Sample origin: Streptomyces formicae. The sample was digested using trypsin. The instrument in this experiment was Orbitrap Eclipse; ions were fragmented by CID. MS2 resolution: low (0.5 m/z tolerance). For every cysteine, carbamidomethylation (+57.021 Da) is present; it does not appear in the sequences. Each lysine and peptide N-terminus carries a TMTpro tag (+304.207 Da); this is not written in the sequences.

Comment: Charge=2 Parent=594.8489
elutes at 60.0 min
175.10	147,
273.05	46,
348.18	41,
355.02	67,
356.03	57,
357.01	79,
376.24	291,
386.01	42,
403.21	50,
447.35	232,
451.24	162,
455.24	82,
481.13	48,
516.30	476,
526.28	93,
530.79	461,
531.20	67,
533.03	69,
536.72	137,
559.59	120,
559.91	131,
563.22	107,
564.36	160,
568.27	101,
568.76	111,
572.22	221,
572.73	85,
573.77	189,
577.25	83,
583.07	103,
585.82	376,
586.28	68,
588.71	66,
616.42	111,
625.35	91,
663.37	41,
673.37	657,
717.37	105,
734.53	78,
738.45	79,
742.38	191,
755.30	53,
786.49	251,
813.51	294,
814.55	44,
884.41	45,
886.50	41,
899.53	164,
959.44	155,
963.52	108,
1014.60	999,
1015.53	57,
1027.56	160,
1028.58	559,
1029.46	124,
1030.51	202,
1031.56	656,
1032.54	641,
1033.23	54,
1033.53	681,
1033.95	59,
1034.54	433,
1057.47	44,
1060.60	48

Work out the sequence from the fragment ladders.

The precursor has m/z 594.8489 and charge 2+, which gives a neutral mass of 1187.683 Da.

We read the y series from the C-terminus, starting from water plus a proton (19.018):
y1 175.10: +156.08 = R
y3 403.21: +228.11 = a gap (could be D + L/I, or E + V, or M + P, or N + N, in either order)
y4 516.30: +113.09 = L/I
y6 742.38: +226.08 = a gap (could be E + P, or L/I + L/I, in either order)
y7 813.51: +71.13 = A
Remainder from the last y ion to MH+: 375.18 = A with the terminal +304.21

b ions in order from the N-terminus, measured from a proton (1.007):
b1 376.24: +375.23 = A with the terminal +304.21
b2 447.35: +71.11 = A
b4 673.37: +226.02 = a gap (could be E + P, or L/I + L/I, in either order)
b5 786.49: +113.12 = L/I
b6 899.53: +113.04 = L/I
b7 1014.60: +115.07 = D
Beyond the last b ion, up to the whole peptide (MH+, less water): 156.08 = R

These steps get as far as AA[226.02 Da]LLDR, leaving the gaps open. Read L as L or I.

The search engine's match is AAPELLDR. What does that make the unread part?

PE weighs 226.095, for the gap of 226.02.
Whole peptide: calculated 1187.683 Da, measured 1187.683.

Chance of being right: 99%
Annotation: [(175.10, "y1"), (403.21, "y3"), (516.30, "y4"), (742.38, "y6"), (813.51, "y7"), (376.24, "b1"), (447.35, "b2"), (673.37, "b4"), (786.49, "b5"), (899.53, "b6"), (1014.60, "b7"), (273.05, "y2-NH3"), (526.28, "b3-H2O"), (348.18, "a1"), (585.82, "precursor-H2O²⁺"), (814.55, "y7 13C"), (1015.53, "b7 13C")]